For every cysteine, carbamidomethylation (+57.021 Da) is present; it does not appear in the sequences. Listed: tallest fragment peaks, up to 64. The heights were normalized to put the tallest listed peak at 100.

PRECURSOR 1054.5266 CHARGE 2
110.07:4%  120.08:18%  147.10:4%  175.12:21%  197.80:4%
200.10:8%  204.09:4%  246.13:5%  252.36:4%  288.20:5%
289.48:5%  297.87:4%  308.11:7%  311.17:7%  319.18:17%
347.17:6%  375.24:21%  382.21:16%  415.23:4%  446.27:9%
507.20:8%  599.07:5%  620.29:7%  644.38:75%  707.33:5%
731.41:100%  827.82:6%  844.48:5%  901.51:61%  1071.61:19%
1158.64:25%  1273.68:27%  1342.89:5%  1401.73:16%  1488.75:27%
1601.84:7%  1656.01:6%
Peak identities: imm. F at 120.08, y1 at 175.12, b3 at 200.10, y2 at 288.20, internal FC at 308.11, a4 at 319.18, b4 at 347.17, y3 at 375.24, y4 at 446.27, b5 at 507.20, b6 at 620.29, y6 at 644.38, b7 at 707.33, y7 at 731.41, y8 at 844.48, y9 at 901.51, y11 at 1071.61, y12 at 1158.64, y13 at 1273.68, y14 at 1401.73, y15 at 1488.75, y16 at 1601.84
Candidate: AGAFCLSQDSGLGISPTASLR - almost certain
Chemical formula: C89H146N26O31S
Calculated mass: 2107.0368 Da
Explained intensity: 86%
Cleavages seen: 16 of 20
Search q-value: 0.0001

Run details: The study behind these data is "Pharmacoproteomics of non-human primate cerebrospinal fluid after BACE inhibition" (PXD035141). The sample comes from Macaca mulatta. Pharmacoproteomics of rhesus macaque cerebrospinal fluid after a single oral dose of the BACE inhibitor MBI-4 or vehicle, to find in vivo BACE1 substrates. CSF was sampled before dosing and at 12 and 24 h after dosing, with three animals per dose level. Cleaved with trypsin. Mass spectrometer: Q Exactive. Fragmentation method: HCD.